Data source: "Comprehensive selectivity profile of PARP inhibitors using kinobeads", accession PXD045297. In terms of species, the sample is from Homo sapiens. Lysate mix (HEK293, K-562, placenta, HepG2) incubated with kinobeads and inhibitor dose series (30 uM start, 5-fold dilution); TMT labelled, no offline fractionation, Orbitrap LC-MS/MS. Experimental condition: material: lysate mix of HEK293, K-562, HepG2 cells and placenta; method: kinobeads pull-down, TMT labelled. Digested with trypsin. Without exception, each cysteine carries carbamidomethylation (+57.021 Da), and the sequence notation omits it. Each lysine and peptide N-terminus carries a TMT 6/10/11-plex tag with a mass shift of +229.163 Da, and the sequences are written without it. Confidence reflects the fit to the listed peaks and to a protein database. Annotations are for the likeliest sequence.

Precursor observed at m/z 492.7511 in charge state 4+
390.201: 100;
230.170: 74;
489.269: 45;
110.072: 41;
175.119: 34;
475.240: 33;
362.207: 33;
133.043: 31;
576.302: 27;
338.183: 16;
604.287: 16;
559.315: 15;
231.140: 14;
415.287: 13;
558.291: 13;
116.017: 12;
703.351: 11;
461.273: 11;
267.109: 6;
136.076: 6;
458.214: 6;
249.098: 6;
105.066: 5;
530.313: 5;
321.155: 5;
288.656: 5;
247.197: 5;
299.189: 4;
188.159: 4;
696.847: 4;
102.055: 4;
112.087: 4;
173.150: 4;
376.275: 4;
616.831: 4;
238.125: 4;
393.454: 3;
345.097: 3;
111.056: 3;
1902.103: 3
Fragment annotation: 175.119 (y(1)), 338.183 (y(2)), 475.240 (y(3)), 238.125 (y(3)^2), 604.287 (y(4)), 703.351 (y(5)), 559.315 (y(7)^2), 616.831 (y(8)^2), 696.847 (y(9)^2), 390.201 (b(1)), 489.269 (b(2)), 576.302 (b(3)), 321.155 (y(2)-NH3), 458.214 (y(3)-NH3), 558.291 (b(3)-H2O), 362.207 (a(1)), 461.273 (a(2)), 249.098 (int EH-H2O), 267.109 (int EH), 415.287 (int GK), 530.313 (int DGK), 102.055 (imm. E), 110.072 (imm. H), 112.087 (imm. R-NH3), 133.043 (imm. C(cam)), 136.076 (imm. Y), 230.170 (intact tag)
Best candidate: CVSCDGKVEHYR (99%)
Monoisotopic mass: 1966.9759 Da
Precursor error: -0.3 ppm
Explained intensity: 89%
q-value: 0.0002
Residues the ladder does not order: G6-K7